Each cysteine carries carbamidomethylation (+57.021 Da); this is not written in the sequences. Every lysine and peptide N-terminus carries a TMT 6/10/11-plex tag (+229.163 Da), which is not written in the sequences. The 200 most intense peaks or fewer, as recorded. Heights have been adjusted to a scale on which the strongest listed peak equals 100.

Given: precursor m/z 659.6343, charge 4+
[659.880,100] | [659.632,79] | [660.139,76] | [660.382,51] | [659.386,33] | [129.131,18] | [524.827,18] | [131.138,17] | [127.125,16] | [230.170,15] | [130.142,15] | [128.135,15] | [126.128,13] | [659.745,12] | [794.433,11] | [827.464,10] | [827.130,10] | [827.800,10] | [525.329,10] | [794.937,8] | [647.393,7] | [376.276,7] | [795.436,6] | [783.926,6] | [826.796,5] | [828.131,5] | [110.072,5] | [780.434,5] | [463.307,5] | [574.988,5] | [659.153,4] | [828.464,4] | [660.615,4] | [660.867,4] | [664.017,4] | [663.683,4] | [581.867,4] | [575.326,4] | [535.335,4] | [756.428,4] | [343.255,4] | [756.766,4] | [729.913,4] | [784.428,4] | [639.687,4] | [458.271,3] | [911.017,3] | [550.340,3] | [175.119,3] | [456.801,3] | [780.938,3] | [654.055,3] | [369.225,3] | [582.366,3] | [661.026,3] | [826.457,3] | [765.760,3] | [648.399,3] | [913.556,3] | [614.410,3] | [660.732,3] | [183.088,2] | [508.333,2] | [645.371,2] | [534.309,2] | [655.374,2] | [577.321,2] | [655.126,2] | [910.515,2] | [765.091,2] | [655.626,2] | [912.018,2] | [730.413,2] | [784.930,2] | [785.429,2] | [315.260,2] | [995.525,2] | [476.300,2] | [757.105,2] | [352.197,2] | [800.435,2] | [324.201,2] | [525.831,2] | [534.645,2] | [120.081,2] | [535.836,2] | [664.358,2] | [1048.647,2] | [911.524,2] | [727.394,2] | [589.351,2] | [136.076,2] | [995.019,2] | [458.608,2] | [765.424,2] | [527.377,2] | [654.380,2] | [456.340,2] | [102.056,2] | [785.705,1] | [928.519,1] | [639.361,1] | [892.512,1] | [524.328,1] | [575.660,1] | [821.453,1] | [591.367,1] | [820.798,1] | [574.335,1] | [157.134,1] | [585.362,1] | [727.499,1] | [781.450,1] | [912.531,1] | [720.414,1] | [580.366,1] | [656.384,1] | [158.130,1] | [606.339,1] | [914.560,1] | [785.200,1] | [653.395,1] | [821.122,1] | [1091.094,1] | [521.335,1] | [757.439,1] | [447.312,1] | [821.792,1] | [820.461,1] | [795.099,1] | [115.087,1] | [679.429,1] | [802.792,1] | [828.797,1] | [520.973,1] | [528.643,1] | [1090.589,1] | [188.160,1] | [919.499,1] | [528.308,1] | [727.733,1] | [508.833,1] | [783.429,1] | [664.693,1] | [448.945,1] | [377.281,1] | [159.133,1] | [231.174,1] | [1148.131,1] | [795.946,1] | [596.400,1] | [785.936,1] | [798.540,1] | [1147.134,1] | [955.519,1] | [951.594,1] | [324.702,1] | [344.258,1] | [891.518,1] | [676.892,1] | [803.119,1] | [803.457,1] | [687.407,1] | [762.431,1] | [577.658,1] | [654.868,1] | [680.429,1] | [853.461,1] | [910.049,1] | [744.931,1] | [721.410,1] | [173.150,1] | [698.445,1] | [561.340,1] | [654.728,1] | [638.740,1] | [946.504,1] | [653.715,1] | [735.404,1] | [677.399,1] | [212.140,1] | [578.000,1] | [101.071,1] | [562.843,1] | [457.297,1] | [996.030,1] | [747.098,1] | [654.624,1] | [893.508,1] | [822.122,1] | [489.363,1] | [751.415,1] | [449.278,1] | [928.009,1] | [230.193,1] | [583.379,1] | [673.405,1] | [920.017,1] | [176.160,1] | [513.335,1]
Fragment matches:
ion	m/z
y1 +R	175.119
y3 +PP	369.225
y6 +PQK	951.594
y6(2+)	476.300
y7 +P	1048.647
y7(2+)	524.827
y8(2+) +E	589.351
y10(2+) +YE	735.404
y11(2+) +P	783.926
y12(3+) +R	574.988
y13(2+) +D	919.499
y17(2+)	1090.589
y17(3+)	727.394
y18(2+) +I	1147.134
y18(3+)	765.091
b1 +I	343.255
b2 +I	456.340
b3 +A	527.377
b4 +S	614.410
b5 +L	727.499
b6 +A	798.540
b7 +D	913.556
b8(2+) +R	535.335
b11(2+) +PYE	729.913
b12(2+) +E	794.433
b15(2+) +PPQ	955.519
b16(3+) +K	756.428
y3-17	352.197
y12-17(2+)	853.461
b4-18	596.400
b15-18(2+)	946.504
a1	315.260
prec-18(4+)	655.126
prec-17(4+)	655.374
prec(4+)	659.632
int PQK	583.379
int PPQK	680.429
imm Q	101.071
imm E	102.056
imm Y	136.076
whole tag	230.170
reporter ion	126.128
reporter ion	127.125
reporter ion	128.135
reporter ion	129.131
reporter ion	130.142
reporter ion	131.138
whole tag iso1	231.174
b1 iso1	344.258
y7(2+) iso1	525.329
y7(2+) iso2	525.831
b8(2+) iso1	535.836
y12(3+) iso1	575.326
y12(3+) iso2	575.660
prec-17(4+) iso1	655.626
prec(4+) iso1	659.880
y17(3+) iso1	727.733
b11(2+) iso1	730.413
b16(3+) iso1	756.766
b16(3+) iso2	757.105
b16(3+) iso3	757.439
y18(3+) iso1	765.424
y18(3+) iso2	765.760
y11(2+) iso1	784.428
y11(2+) iso2	784.930
y11(2+) iso3	785.429
b12(2+) iso1	794.937
b12(2+) iso2	795.436
b7 iso1	914.560
y17(2+) iso1	1091.094
Rank 1: IIASLADRPYEEPPQKPPR - good, 90%
Modified residues: only the fixed ones
Formula: C114[13C]8H197N29[15N]2O33
Precursor error: +6.9 ppm
Intensity explained: 52%
Bonds covered: 15 of 18
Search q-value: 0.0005
Stretches of unproven order: Y10-E11, P14-Q15

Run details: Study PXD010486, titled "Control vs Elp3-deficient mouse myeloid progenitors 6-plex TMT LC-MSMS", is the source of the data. The specimen is from Mus musculus. Sample conditions: material: bone marrow myeloid progenitor cells (Lineage- Sca1- Kit+); genotypes mixed: control (Elp3 floxed) and Elp3-deficient (Elp3 floxed vav-iCre), 3 each. The protease here was trypsin. Spectrometer: Q Exactive.